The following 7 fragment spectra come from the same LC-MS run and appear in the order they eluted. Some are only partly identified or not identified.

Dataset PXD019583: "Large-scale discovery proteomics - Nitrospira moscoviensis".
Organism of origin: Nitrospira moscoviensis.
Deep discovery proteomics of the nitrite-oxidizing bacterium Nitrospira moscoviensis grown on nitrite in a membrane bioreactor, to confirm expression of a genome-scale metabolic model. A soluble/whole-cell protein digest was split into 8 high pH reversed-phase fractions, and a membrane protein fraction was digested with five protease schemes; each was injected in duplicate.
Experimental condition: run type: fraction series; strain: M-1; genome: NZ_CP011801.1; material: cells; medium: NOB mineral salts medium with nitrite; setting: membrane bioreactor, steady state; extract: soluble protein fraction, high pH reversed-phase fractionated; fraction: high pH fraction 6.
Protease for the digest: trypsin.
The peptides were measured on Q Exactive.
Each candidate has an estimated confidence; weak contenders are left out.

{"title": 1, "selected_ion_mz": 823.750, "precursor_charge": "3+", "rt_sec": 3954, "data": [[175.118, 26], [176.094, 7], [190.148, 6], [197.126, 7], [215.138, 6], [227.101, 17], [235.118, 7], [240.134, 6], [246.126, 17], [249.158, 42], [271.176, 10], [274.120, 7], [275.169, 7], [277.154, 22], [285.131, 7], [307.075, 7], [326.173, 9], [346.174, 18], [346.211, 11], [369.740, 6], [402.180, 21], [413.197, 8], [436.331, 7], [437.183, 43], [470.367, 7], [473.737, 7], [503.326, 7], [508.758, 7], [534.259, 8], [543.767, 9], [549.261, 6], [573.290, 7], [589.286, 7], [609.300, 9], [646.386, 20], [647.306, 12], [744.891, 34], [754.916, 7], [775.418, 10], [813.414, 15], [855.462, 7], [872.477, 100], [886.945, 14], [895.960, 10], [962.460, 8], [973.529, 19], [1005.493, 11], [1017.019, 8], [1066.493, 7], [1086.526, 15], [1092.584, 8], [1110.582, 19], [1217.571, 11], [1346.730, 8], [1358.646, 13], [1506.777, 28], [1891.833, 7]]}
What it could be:
1. LYC(+57.02)LQFHPEVAHTPEGSTILR at M+1 (0.99)
Chemical formula: C111H170N30O32S | Neutral mass: 2468.228 Da (M+1 peak)
Fragment ions: y1 (175.118) | internal TI-H2O (197.126) | internal TI (215.138) | internal PE (227.101) | internal HP (235.118) | internal C(+57.02)L-CO (246.126) | a2 (249.158) | y2-NH3 (271.176) | internal C(+57.02)L (274.120) | b2 (277.154) | internal FH (285.131) | internal C(+57.02)LQ (402.180) | b3 (437.183) | y6 (646.386) | y14-H2O++ (744.891) | y7 (775.418) | y15-H2O++ (813.414) | y8-NH3 (855.462) | y8 (872.477) | y16-H2O++ (886.945) | y16++ (895.960) | b7 (962.460) | y9 (973.529) | y10-H2O (1092.584) | y10 (1110.582) | b11 (1358.646) | y14 (1506.777)

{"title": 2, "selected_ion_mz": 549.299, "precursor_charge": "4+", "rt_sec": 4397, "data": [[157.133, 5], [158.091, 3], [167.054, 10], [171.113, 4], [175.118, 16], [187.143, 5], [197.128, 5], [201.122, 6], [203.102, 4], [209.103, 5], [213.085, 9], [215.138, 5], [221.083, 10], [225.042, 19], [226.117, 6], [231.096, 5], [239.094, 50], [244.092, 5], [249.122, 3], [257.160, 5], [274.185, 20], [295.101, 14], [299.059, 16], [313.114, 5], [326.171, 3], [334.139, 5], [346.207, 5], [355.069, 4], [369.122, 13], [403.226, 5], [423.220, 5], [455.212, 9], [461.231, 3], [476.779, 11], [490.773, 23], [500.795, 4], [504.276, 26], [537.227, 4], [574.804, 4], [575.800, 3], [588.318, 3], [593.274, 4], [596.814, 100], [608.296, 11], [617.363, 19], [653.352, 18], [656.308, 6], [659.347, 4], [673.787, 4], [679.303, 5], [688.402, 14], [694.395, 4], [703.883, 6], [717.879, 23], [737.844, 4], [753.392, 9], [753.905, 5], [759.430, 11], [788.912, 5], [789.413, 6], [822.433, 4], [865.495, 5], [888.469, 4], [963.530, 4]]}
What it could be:
1. TRRPGAMPLPDLEAAITEVR at M+1 (0.99)
Chemical formula: C94H161N29O29S | Neutral mass: 2193.167 Da (M+1 peak)
Fragment ions: y1-NH3 (158.091) | y1 (175.118) | internal IT-CO (187.143) | internal IT-H2O (197.128) | internal TE-CO (203.102) | internal PD (213.085) | internal IT (215.138) | internal PGA (226.117) | internal TE (231.096) | y2-NH3 (257.160) | y2 (274.185) | internal LPD (326.171) | y3 (403.226) | internal PLPD (423.220) | internal PDLE (455.212) | b9++ (490.773) | y4 (504.276) | b11++ (596.814) | y5 (617.363) | b12++ (653.352) | y6 (688.402) | y13-NH3++ (703.883) | b13++ (717.879) | b14++ (753.392) | y7 (759.430) | b15++ (788.912) | b15++ isotope (789.413) | y8 (888.469)

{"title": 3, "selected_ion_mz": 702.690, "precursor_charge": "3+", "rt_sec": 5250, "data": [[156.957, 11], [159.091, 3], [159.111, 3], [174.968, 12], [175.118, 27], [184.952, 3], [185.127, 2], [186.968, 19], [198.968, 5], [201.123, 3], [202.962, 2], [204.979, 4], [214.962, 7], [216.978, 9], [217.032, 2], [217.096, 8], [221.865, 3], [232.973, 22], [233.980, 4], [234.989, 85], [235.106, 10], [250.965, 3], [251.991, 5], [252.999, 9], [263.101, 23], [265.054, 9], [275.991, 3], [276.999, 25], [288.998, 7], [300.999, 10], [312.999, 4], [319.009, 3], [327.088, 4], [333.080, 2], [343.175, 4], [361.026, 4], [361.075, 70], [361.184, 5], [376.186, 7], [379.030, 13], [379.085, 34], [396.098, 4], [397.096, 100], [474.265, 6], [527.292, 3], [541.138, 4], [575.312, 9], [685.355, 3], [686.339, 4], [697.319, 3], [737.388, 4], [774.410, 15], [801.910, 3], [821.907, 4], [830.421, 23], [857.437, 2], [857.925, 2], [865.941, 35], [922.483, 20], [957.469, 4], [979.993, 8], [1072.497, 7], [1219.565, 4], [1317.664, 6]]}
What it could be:
1. FDIAGERPGEFIAQTLADR (0.99)
Chemical formula: C93H144N26O30 | Neutral mass: 2105.048 Da
Fragment ions: y1 (175.118) | a2 (235.106) | b2 (263.101) | y3-H2O (343.175) | y3 (361.184) | b3 (376.186) | y4 (474.265) | y5 (575.312) | y6-H2O (685.355) | y6-NH3 (686.339) | y13++ (737.388) | y7 (774.410) | y14++ (801.910) | y15-NH3++ (821.907) | y15++ (830.421) | y16-NH3++ (857.437) | y16++ (865.941) | y17++ (922.483) | b18-H2O++ (957.469) | y18++ (979.993) | b10 (1072.497) | b11 (1219.565) | y12 (1317.664)

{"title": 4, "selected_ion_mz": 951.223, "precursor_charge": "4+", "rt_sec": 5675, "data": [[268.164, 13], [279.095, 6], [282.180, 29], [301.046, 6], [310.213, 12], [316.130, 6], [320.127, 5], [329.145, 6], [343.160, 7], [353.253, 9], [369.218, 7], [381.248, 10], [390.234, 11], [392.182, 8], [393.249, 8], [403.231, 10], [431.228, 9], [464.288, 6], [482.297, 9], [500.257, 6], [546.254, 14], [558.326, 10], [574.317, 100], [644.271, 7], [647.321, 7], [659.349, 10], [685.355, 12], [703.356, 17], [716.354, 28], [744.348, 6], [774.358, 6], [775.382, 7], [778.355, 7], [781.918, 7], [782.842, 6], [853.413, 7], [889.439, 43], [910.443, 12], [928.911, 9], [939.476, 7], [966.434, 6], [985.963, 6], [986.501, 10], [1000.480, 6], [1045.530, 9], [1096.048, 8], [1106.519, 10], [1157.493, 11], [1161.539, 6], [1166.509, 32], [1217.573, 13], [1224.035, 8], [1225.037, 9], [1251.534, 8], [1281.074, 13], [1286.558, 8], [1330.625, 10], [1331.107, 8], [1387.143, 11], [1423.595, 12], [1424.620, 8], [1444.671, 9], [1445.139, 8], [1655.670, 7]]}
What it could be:
1. APLVTPGLYDLVLDPEHLSLTMHESC(+57.02)GHPSELDR at M+3 (0.90)
Chemical formula: C166H260N44O54S2 | Neutral mass: 3800.863 Da (M+3 peak)
Fragment ions: internal PGL (268.164) | b3 (282.180) | internal PLV (310.213) | a4 (353.253) | b4 (381.248) | internal LYD (392.182) | y3 (403.231) | internal PGLY (431.228) | b5-H2O (464.288) | b5 (482.297) | internal PGLYD (546.254) | y6 (716.354) | y7 (853.413) | y8 (910.443) | y29+++ (1106.519) | y10 (1157.493) | y20++ (1166.509) | y21++ (1224.035) | y12 (1423.595) | y14 (1655.670)

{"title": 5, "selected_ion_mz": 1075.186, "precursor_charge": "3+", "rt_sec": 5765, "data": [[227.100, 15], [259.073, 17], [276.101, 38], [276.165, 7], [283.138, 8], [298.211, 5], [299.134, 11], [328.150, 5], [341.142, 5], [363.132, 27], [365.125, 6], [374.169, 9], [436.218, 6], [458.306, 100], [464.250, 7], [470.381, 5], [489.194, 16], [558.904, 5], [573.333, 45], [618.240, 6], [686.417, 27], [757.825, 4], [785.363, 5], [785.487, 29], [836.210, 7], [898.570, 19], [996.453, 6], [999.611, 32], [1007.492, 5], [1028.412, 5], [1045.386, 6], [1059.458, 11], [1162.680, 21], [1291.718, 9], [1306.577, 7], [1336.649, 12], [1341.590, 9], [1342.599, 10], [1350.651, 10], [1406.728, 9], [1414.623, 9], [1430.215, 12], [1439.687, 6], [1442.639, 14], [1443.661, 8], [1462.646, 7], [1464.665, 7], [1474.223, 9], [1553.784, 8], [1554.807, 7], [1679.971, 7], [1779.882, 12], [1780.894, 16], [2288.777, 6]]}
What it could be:
1. M(+15.99)QSPAGWREPGQTPEFDEYTIVLN(+0.98)GLLR at M+2 (0.85)
2. something else (0.15)
Chemical formula: C143H217N37O46S | Neutral mass: 3222.536 Da (M+2 peak)
Fragment ions: internal EP (227.100) | b2-NH3 (259.073) | b2 (276.101) | internal PGQ (283.138) | b3-CH4SO (299.134) | internal TPE (328.150) | b3 (363.132) | internal PEF (374.169) | y4 (458.306) | internal PEFD (489.194) | y5 (573.333) | internal PEFDE (618.240) | y6 (686.417) | y7 (785.487) | y8 (898.570) | y9 (999.611) | b9 (1059.458) | y10 (1162.680) | y11 (1291.718) | b12 (1341.590) | b12 isotope (1342.599) | y12 (1406.728) | y25++ (1430.215) | b13 (1442.639) | y15 (1779.882) | y15 isotope (1780.894)

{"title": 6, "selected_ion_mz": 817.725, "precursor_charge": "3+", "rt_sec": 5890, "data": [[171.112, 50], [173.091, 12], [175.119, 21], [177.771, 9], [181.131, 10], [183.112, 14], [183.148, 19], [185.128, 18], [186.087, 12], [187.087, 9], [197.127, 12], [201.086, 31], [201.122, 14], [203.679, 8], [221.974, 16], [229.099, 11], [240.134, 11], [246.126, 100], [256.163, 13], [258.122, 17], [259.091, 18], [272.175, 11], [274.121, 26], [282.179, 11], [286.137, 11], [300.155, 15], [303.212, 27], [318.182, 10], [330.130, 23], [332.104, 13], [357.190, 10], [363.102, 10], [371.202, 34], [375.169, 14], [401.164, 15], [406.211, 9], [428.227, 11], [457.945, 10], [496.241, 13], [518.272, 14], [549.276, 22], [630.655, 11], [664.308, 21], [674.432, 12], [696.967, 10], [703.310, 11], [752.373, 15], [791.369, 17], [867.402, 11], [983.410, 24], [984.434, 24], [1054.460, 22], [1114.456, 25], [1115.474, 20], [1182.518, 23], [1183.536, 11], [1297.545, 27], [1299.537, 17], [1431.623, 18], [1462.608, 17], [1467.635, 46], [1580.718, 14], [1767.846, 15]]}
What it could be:
1. VAEEALAWLGIDQAGFDDMDRK at M+1 (0.99)
Chemical formula: C107H164N28O36S | Neutral mass: 2450.153 Da (M+1 peak)
Fragment ions: b2 (171.112) | internal ALA (256.163) | internal GID (286.137) | b3 (300.155) | y2 (303.212) | internal AEE (330.130) | internal WLG (357.190) | internal AEEA (401.164) | internal AWLG (428.227) | y4 (549.276) | y5 (664.308) | y8 (983.410) | y9 (1054.460) | y10 (1182.518) | y11 (1297.545) | y13 (1467.635) | y14 (1580.718)

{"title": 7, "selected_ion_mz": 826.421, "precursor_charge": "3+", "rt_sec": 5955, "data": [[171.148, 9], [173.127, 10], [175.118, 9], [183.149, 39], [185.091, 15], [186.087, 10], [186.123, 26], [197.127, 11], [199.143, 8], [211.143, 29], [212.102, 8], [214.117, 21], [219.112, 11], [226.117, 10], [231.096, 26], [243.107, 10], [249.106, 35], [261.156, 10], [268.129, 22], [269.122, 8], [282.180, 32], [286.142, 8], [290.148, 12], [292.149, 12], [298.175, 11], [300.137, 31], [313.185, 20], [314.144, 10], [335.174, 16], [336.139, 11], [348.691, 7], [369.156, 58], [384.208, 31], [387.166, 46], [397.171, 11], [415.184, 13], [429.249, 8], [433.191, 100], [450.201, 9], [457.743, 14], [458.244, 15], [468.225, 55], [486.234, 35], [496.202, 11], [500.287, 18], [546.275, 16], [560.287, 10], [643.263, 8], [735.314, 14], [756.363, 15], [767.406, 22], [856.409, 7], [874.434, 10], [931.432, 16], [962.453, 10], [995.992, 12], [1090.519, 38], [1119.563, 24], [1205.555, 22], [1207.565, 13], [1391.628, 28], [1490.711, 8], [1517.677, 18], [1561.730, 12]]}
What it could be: no peptide assigned
Neutral mass: 2476.241 Da